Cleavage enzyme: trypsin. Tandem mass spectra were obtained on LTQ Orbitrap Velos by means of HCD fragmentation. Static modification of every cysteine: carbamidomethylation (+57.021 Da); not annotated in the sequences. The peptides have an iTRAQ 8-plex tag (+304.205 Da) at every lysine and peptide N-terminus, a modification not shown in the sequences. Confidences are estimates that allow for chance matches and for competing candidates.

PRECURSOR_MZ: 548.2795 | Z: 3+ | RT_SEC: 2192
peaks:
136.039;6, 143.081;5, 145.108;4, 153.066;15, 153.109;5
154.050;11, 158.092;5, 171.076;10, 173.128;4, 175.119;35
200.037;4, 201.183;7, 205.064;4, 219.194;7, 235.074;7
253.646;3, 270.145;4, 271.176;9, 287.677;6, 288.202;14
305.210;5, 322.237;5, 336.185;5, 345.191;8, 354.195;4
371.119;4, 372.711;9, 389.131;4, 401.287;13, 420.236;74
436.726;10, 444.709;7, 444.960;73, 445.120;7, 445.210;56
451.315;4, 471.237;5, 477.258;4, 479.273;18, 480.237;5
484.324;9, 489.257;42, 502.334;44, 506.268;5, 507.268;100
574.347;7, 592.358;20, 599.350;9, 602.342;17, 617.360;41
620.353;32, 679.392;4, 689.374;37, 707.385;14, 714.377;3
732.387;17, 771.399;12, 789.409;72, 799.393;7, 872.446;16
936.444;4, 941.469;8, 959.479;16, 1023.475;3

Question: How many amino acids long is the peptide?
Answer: Residues: 12.

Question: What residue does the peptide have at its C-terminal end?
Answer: R = arginine.

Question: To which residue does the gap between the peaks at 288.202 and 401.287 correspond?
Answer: Here the gap is 113.085, a match for leucine or isoleucine (L/I) with its residue mass of 113.084.

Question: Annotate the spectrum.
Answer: 175.12 [y1+ +R], 288.20 [y2+ +L], 401.29 [y3+ +L], 502.33 [y4+ +T], 617.36 [y5+ +D], 732.39 [y6+ +D], 789.41 [y7+ +G], 936.44 [y8+ +M(ox)], 1023.48 [y9+ +S], 420.24 [b1+ +D], 507.27 [b2+ +S], 620.35 [b3+ +L], 707.39 [b4+ +S], 158.09 [y1-NH3+], 271.18 [y2-NH3+], 484.32 [y4-H2O+], 599.35 [y5-H2O+], 714.38 [y6-H2O+], 771.40 [y7-H2O+], 872.45 [y8-CH4SO+], 959.48 [y9-CH4SO+], 489.26 [b2-H2O+], 602.34 [b3-H2O+], 689.37 [b4-H2O+], 479.27 [a2+], 592.36 [a3+], 679.39 [a4+], 205.06 [int M(ox)G], 235.07 [int SM(ox)], 389.13 [int GDDT], 305.21 [whole tag]

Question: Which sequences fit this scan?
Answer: {"DSLSM(ox)GDDTLLR": 0.99}

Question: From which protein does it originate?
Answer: Receptor-type tyrosine-protein phosphatase N2 (Ptprn2, Q63475, Rattus norvegicus), residues 290 to 301.